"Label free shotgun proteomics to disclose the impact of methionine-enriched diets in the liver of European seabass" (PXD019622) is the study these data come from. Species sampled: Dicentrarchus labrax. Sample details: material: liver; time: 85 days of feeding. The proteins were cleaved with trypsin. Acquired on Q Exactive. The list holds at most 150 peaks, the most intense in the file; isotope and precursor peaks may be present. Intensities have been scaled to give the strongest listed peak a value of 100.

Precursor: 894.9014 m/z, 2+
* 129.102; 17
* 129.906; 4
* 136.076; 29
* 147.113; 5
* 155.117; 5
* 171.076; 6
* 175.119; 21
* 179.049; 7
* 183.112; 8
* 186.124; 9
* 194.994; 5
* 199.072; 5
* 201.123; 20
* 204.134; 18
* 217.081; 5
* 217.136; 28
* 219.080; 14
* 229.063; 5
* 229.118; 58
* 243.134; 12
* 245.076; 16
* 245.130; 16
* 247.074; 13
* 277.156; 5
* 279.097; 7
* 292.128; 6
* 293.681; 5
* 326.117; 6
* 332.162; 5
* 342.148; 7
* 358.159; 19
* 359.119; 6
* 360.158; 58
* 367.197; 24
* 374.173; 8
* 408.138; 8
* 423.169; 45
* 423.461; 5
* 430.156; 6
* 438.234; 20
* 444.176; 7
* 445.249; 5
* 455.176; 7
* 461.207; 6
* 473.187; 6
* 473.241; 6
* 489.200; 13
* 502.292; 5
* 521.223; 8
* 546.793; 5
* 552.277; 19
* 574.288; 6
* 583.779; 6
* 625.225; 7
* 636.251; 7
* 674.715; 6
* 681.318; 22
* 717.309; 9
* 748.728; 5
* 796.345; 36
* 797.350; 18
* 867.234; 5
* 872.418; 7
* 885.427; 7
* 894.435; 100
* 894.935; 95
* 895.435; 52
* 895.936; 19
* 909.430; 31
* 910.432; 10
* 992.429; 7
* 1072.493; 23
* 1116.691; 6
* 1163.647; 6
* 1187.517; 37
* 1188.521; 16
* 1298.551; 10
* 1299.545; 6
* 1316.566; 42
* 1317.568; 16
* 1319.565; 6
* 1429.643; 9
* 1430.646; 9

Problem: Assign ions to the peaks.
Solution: [(147.113, "y1"), (204.134, "y2"), (367.197, "y3"), (438.234, "y4"), (552.277, "y5"), (681.318, "y6"), (796.345, "y7"), (909.430, "y8"), (1072.493, "y9"), (1187.517, "y10"), (1316.566, "y11"), (1429.643, "y12"), (229.118, "b2"), (360.158, "b3"), (473.241, "b4"), (717.309, "b6"), (129.102, "y1-H2O"), (186.124, "y2-H2O"), (1298.551, "y11-H2O"), (342.148, "b3-H2O"), (201.123, "a2"), (332.162, "a3"), (445.249, "a4"), (217.081, "int. ED-CO"), (217.136, "int. ML-CO"), (219.080, "int. DM-CO"), (243.134, "int. LE"), (245.076, "int. ED"), (245.130, "int. ML"), (247.074, "int. DM"), (277.156, "int. YI"), (279.097, "int. DY"), (292.128, "int. AYG"), (358.159, "int. LED"), (359.119, "int. DEN"), (374.173, "int. MLE"), (408.138, "int. EDY"), (430.156, "int. DENA"), (489.200, "int. DMLE"), (521.223, "int. LEDY"), (136.076, "imm(Y)"), (797.350, "y7 isotope"), (910.432, "y8 isotope"), (1188.521, "y10 isotope"), (1299.545, "y11-H2O isotope"), (1317.568, "y11 isotope"), (1430.646, "y12 isotope")]

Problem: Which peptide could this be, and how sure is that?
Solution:
- LDMLEDYIDENAYGK [0.99]

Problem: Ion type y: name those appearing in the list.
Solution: y1, y2, y3, y4, y5, y6, y7, y8, y9, y10, y11 and y12.

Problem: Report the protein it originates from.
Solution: 26S proteasome non-ATPase regulatory subunit 2 (A0A8C4GVS0), residues 197 to 211 (not unique: other genes encoding it, 5).

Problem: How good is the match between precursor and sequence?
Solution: Expected m/z 894.9035; deviation -2.3 ppm.